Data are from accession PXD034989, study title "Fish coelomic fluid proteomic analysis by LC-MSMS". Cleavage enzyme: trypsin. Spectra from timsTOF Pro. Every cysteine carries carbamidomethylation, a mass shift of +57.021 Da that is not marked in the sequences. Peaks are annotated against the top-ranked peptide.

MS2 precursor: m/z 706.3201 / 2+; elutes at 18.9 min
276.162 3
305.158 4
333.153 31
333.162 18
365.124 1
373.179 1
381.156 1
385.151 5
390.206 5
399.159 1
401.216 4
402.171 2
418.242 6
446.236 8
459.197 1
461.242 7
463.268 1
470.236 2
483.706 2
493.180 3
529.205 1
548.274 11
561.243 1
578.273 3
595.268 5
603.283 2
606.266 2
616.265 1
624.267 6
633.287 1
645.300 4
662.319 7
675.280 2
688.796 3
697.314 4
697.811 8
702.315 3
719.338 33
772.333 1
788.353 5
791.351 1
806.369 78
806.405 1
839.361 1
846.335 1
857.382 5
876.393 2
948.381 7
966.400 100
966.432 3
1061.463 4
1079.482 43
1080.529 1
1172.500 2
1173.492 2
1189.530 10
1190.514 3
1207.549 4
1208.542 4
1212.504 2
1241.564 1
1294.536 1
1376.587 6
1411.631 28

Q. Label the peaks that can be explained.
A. y2 +TR = 276.162 | y3 +N = 390.206 | y4 +A = 461.242 | y5 +S = 548.274 | y6 +N = 662.319 | y7 +G = 719.338 | y8 +S = 806.369 | y9 +C = 966.400 | y9++ = 483.706 | y10 +L = 1079.482 | y11 +Q = 1207.549 | b3 +FGQ = 333.153 | b4 +L = 446.236 | b5 +C = 606.266 | y3-NH3 = 373.179 | y7-NH3 = 702.315 | y8-H2O = 788.353 | y9-H2O = 948.381 | y10-H2O = 1061.463 | y11-H2O = 1189.530 | y11-NH3 = 1190.514 | y11-H2O++ = 595.268 | y12-NH3++ = 624.267 | b6-H2O = 675.280 | a3 = 305.158 | a4 = 418.242 | a5 = 578.273 | prec-H2O++ = 697.314 | prec-NH3++ = 697.811 | prec = 1411.631 | internal GQLC = 459.197 | y11 M+1 = 1208.542

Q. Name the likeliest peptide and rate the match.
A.
* FGQLCSGNSANTR [confident, 99%]